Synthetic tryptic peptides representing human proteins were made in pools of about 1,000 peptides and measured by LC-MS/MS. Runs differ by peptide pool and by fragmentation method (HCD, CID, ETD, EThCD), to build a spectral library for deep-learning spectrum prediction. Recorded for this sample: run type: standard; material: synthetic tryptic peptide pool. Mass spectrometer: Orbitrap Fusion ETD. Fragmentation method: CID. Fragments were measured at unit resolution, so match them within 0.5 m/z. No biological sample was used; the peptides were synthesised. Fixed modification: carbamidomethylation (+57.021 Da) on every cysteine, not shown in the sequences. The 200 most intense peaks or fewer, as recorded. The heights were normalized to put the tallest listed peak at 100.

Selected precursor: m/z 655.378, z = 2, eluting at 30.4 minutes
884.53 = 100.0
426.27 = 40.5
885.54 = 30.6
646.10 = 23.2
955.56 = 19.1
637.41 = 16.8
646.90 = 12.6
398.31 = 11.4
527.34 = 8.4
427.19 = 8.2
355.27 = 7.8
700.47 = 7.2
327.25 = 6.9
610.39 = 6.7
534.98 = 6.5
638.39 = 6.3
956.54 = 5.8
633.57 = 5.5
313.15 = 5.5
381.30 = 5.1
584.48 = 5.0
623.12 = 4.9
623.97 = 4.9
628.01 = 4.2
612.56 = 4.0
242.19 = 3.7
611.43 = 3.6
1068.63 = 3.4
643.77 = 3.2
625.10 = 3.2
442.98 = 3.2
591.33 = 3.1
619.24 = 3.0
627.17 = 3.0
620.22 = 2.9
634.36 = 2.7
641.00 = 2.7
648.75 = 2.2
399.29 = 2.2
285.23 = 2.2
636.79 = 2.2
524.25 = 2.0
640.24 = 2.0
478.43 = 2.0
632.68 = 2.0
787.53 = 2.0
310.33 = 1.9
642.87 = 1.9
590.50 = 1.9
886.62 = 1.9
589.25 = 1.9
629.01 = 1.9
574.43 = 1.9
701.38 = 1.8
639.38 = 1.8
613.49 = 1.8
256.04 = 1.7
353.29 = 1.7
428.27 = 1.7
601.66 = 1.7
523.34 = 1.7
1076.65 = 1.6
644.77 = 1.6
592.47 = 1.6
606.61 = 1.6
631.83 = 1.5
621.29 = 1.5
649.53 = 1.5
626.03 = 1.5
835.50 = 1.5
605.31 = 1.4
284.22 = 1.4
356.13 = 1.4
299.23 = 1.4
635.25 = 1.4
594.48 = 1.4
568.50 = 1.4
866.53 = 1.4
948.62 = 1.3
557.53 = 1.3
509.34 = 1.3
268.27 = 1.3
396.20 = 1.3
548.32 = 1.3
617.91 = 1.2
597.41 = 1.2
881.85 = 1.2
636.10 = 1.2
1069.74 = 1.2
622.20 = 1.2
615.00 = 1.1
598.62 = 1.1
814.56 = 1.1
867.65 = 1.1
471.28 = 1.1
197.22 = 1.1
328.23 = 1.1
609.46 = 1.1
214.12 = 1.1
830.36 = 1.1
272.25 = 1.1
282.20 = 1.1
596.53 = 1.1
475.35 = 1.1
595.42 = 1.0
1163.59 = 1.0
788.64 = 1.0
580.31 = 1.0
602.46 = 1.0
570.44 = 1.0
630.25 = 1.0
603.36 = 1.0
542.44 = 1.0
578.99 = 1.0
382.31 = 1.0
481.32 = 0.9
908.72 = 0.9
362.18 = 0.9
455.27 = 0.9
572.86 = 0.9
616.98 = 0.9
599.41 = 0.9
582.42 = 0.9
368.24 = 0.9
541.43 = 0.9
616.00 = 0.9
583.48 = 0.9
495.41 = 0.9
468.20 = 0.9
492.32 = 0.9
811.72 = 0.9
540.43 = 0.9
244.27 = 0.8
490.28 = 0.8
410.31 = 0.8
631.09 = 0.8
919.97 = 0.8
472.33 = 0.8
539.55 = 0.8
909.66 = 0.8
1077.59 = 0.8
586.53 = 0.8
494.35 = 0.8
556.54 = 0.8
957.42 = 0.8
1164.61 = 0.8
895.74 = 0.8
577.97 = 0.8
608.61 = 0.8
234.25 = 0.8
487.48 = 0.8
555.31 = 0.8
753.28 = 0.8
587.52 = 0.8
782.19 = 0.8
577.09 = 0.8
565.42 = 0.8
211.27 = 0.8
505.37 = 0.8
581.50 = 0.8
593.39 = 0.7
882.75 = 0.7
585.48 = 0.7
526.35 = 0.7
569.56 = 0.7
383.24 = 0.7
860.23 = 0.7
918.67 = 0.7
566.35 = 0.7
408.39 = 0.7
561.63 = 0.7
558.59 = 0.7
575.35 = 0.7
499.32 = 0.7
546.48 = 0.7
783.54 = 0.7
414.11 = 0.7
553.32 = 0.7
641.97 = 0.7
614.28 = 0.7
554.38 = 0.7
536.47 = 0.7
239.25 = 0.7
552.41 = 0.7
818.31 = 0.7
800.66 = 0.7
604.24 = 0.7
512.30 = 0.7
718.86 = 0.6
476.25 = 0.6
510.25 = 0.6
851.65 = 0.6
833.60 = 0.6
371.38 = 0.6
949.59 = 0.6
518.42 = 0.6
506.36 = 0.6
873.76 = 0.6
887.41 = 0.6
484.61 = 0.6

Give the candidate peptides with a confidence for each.
AAVLAPSPGALQSK (99%)

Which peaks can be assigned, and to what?
700.47 -> y7 | 884.53 -> y9 | 442.98 -> y9²⁺ | 955.56 -> y10 | 478.43 -> y10²⁺ | 1068.63 -> y11 | 534.98 -> y11²⁺ | 584.48 -> y12²⁺ | 242.19 -> b3 | 355.27 -> b4 | 426.27 -> b5 | 610.39 -> b7 | 327.25 -> a4 | 398.31 -> a5 | 356.13 -> b4 13C | 427.19 -> b5 13C | 701.38 -> y7 13C | 885.54 -> y9 13C | 956.54 -> y10 13C | 1069.74 -> y11 13C

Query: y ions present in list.
y7, y9, y10, y11 and y12.

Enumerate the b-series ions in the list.
b3, b4, b5 and b7.

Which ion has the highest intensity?
The ion y9 accounts for m/z 884.53: the last 9 residues (PSPGALQSK), charge 1+.

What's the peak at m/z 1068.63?
m/z 1068.63 is due to y11, that is, the last 11 residues (LAPSPGALQSK), charge 1+.